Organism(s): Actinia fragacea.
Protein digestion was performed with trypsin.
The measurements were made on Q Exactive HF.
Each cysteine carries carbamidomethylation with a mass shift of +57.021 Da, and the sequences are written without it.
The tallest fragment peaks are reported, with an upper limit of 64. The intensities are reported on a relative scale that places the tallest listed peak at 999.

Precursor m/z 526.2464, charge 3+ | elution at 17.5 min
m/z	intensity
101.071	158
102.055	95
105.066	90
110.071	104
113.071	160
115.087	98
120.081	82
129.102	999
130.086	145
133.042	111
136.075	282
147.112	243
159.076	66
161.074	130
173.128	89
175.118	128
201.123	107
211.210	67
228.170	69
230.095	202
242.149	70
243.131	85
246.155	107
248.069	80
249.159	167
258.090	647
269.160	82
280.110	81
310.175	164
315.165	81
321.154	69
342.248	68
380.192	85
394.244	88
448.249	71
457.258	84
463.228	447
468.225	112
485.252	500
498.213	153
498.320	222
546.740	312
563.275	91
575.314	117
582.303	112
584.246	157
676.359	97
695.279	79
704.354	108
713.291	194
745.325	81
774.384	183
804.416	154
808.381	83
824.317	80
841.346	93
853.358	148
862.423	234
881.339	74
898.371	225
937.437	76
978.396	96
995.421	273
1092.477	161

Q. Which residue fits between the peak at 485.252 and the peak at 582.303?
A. Delta = 97.051; match: proline (P) (residue mass 97.053).

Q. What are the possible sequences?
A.
- KVPCPPGQECNYK: 0.99

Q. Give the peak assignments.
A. immonium Q at 101.071; immonium E at 102.055; y1-H2O at 129.102; y1-NH3 at 130.086; immonium C(cam) at 133.042; immonium Y at 136.075; y1 at 147.112; b2 at 228.170; b4++ at 243.131; y2 at 310.175; internal-PPGQ at 380.192; a4 at 457.258; b4-NH3 at 468.225; b4 at 485.252; y8++ at 498.213; y9++ at 546.740; b5 at 582.303; y4 at 584.246; y5-H2O at 695.279; y5 at 713.291; y6-NH3 at 824.317; y6 at 841.346; y7-NH3 at 881.339; y7 at 898.371; y8-NH3 at 978.396; y8 at 995.421; y9 at 1092.477

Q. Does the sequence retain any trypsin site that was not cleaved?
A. Yes, 1: after K1.

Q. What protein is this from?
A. Uncharacterized protein LOC116293536 (LOC116293536, A0A6P8HW66, Actinia tenebrosa), residues 306 to 318.